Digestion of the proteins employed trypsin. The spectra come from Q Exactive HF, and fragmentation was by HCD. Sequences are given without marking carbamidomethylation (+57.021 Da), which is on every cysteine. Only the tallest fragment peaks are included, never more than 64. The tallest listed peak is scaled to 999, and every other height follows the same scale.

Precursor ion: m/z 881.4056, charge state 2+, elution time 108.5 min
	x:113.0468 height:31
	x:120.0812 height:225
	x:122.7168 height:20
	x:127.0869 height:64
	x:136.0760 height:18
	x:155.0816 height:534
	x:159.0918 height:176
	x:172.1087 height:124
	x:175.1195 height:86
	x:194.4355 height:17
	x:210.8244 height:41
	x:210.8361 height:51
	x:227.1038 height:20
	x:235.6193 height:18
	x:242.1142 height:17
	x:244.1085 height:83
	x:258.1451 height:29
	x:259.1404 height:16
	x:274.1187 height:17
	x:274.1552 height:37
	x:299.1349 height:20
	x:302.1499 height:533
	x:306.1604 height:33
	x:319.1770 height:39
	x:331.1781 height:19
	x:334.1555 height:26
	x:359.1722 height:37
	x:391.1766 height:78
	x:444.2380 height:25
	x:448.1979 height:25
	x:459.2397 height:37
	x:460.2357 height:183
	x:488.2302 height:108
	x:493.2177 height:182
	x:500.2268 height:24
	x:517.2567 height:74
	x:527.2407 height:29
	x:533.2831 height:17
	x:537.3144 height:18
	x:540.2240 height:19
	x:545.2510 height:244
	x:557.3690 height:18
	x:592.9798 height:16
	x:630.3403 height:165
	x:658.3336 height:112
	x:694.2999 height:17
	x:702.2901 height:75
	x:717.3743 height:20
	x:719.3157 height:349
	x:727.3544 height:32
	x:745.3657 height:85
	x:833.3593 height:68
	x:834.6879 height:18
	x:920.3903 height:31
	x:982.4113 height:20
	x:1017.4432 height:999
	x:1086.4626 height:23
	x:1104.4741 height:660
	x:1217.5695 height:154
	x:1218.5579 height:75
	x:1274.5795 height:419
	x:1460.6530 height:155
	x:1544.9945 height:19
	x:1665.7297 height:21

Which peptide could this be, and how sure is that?
PGFWGLSPSNPEGCTR, 0.99

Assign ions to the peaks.
175.1195: y(1) +R, 493.2177: y(4) +GCT, 719.3157: y(6) +PE, 833.3593: y(7) +N, 920.3903: y(8) +S, 1017.4432: y(9) +P, 1104.4741: y(10) +S, 1217.5695: y(11) +L, 1274.5795: y(12) +G, 1460.6530: y(13) +W, 155.0816: b(2) +PG, 302.1499: b(3) +F, 488.2302: b(4) +W, 545.2510: b(5) +G, 658.3336: b(6) +L, 745.3657: b(7) +S, 259.1404: y(2)-17, 702.2901: y(6)-17, 1086.4626: y(10)-18, 527.2407: b(5)-18, 727.3544: b(7)-18, 127.0869: a(2), 274.1552: a(3), 460.2357: a(4), 517.2567: a(5), 630.3403: a(6), 717.3743: a(7), 227.1038: PE internal, 244.1085: WG internal, 258.1451: GLS internal, 299.1349: PSN internal, 306.1604: FW-28 internal, 334.1555: FW internal, 391.1766: GFW internal, 448.1979: GFWG internal, 120.0812: immonium F, 159.0918: immonium W

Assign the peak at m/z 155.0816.
The signal at m/z 155.0816 corresponds to b(2), namely the first 2 residues (PG), charge 1+.

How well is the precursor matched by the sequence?
Against the calculated m/z of 881.4043, the error is +1.5 ppm.

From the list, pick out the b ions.
b2, b3, b4, b5, b6 and b7.